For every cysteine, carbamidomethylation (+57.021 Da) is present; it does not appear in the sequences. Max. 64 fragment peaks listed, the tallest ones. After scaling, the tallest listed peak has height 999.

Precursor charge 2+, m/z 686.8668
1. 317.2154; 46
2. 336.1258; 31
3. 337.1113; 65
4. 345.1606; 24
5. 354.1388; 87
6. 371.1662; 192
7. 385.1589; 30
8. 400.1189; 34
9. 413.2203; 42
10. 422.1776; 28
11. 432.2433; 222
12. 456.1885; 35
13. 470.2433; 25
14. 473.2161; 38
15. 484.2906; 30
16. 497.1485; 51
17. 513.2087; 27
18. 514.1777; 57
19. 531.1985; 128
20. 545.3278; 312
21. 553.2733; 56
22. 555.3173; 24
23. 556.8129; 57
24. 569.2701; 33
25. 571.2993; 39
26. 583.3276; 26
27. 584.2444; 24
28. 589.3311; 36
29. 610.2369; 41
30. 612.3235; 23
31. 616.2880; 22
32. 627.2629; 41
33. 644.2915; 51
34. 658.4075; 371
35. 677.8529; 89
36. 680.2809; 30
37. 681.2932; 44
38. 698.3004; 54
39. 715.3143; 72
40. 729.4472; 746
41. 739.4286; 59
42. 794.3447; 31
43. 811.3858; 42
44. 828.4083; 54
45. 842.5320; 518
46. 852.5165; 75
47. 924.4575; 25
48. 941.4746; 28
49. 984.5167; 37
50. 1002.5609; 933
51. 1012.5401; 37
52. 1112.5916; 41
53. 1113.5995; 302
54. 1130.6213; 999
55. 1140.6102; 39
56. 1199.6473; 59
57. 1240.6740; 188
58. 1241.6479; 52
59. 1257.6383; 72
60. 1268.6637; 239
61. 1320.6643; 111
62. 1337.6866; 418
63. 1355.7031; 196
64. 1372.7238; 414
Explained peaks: y3 = 317.2154 | y4 = 432.2433 | y5 = 545.3278 | y6 = 658.4075 | y7 = 729.4472 | y8 = 842.5320 | y9 = 1002.5609 | y10 = 1130.6213 | b3 = 371.1662 | b4 = 531.1985 | b6 = 715.3143 | b7 = 828.4083 | b8 = 941.4746 | y10-NH3 = 1113.5995 | y10-H2O^2 = 556.8129 | y11-H2O = 1240.6740 | y11-NH3 = 1241.6479 | b3-NH3 = 354.1388 | b4-NH3 = 514.1777 | b5-NH3 = 627.2629 | b6-NH3 = 698.3004 | b7-NH3 = 811.3858 | b8-NH3 = 924.4575 | prec-H2O^2 = 677.8529 | prec = 1372.7238 | internal CLA = 345.1606 | internal QCLA = 473.2161
Top candidate: NQQCLALLDAVK, probability 0.99
Mods: only the fixed ones
Theoretical neutral mass: 1371.7180 Da
Cleavages seen: 8 of 11
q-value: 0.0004
From protein: Elicitin (ELI025, A0A0E4BYN6)
Protein positions: 73-84
Measured neutral mass: 1371.719 Da

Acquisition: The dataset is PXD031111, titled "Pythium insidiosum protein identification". Sampled organism(s): Pythium sp. PV So7. The peptides result from digestion with trypsin. Note that the instrument was Bruker Daltonics micrOTOF series.